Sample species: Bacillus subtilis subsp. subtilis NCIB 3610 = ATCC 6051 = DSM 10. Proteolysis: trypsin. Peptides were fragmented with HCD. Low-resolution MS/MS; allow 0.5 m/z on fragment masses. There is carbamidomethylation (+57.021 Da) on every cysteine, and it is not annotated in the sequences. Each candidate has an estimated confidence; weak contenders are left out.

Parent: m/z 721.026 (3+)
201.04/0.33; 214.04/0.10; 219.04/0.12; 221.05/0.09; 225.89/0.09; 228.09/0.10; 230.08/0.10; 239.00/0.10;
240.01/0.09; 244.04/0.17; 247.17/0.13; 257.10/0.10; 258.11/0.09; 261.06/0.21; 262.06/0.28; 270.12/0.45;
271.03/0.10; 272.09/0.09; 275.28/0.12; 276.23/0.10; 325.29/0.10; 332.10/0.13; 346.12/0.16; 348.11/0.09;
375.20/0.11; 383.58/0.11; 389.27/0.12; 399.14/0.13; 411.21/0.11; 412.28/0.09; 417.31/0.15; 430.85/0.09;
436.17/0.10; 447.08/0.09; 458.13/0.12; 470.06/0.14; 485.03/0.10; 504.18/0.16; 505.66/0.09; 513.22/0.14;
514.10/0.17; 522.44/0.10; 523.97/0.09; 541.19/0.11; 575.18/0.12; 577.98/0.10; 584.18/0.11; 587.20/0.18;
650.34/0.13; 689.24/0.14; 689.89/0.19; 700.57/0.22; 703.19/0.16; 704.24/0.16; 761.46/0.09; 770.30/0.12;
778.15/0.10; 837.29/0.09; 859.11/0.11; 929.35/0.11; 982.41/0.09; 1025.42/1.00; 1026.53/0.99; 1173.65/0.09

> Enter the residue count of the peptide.
18 residues long.

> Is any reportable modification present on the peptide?
Yes, specifically oxidation on M4.

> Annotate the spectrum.
201.04 b2
244.04 y2-H2O
262.06 y2
375.20 y3
447.08 b4
504.18 y4-H2O or y8(2+)
650.34 y5
689.24 y11(2+)

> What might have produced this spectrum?
TVVM(ox)VTHEQNEVQQFLDK
Confidence in the match: 98%

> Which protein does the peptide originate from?
High-affinity zinc uptake system ATP-binding protein ZnuC (znuC, O34946), residues 190 to 207.

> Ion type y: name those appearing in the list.
y2, y3, y5 and y11.

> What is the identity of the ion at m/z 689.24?
The m/z 689.24 peak is y11(2+), meaning the last 11 residues (EQNEVQQFLDK), charge 2+.

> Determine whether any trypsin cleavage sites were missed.
Missed cleavages: none.